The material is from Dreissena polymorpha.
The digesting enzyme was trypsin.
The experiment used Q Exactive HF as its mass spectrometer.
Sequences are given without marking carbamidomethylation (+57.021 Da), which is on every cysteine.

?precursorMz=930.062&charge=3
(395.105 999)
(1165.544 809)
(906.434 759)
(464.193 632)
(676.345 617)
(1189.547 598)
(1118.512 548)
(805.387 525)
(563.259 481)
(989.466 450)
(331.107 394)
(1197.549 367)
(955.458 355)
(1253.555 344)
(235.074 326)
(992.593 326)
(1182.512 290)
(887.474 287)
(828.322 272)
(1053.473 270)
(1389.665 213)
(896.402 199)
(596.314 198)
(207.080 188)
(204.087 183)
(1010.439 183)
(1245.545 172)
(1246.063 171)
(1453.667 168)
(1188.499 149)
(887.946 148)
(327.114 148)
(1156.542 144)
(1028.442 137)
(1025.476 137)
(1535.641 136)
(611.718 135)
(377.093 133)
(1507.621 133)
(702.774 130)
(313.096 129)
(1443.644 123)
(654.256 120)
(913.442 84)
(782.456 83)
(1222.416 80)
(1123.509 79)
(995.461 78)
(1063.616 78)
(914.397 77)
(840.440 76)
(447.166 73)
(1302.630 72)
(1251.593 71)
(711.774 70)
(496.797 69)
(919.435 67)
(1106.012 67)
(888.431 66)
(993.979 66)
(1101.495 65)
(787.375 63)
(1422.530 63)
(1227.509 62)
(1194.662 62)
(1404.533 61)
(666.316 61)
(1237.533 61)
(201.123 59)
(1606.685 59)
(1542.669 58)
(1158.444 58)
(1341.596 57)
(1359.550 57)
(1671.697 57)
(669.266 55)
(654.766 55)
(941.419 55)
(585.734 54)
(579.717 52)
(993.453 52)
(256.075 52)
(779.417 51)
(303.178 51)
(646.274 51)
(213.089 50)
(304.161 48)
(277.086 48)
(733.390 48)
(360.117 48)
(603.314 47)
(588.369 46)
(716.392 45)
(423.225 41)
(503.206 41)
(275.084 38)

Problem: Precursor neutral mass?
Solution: That works out to 2787.164 Da: (m/z − 1.00728) × 3.

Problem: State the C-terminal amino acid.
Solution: R = arginine.

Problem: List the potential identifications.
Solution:
* M[+15.9949]SCPSCPDRDISIAEM[+15.9949]TELVCER	0.99

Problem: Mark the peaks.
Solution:
ion	m/z
int(IS)	201.123
a2	207.080
int(PD)	213.089
b2	235.074
int(EM[+15.9949])	277.086
y2	304.161
b3-CH4SO	331.107
b3-H2O	377.093
b3	395.105
y3-NH3	447.166
y3	464.193
y4	563.259
b10(2+)	611.718
y5	676.345
b12-H2O(2+)	702.774
b12(2+)	711.774
y6-H2O	787.375
y6	805.387
y7-H2O	888.431
y7	906.434
y15(2+)	919.435
y8-CH4SO	989.466
y17(2+)	1025.476
y8	1053.473
y9-CH4SO	1118.512
y20-CH4SO(2+)	1165.544
y9	1182.512
y10-CH4SO	1189.547
y20(2+)	1197.549
b10	1222.416
y10	1253.555
y11-CH4SO	1302.630
y12-CH4SO	1389.665
b12-H2O	1404.533
b12	1422.530
y12	1453.667
b13	1535.641
b14-CH4SO	1542.669
b14	1606.685

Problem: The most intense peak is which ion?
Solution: The peak at m/z 395.105 is the ion b3, which here means the first 3 residues (MSC), charge 1+.